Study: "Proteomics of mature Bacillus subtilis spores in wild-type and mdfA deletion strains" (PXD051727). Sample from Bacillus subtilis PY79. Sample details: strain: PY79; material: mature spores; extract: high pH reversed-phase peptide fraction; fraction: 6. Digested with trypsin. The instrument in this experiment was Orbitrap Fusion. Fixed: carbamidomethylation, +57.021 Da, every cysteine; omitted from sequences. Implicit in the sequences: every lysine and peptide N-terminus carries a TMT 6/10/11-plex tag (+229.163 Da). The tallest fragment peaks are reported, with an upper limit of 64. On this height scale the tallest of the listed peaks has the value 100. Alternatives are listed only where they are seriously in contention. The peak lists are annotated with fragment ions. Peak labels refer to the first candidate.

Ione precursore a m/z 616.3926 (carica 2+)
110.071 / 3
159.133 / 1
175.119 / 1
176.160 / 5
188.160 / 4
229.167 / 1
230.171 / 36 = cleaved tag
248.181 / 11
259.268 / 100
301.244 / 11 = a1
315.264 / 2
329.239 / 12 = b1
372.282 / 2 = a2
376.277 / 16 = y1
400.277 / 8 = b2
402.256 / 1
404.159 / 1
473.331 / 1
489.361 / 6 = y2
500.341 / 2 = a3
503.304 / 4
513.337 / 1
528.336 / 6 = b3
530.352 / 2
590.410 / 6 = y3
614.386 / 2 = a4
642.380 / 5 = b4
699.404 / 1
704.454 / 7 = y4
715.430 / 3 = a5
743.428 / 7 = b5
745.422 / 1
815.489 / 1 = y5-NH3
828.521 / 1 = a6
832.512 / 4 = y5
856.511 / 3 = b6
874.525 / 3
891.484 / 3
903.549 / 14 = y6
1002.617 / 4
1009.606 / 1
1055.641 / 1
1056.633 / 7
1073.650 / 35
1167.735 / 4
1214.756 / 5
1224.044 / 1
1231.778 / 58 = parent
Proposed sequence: VAQNTLK
Certainty: 99%
Calculated monoisotopic mass: 1230.7702 Da
Precursor error: +0.4 ppm
Backbone bonds with an ion: 6 of 6
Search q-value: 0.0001
Protein match: GTPase Era (era, P42182)
Residues: 80-86
Taxon: Bacillus subtilis
Precursor neutral mass: 1230.771 Da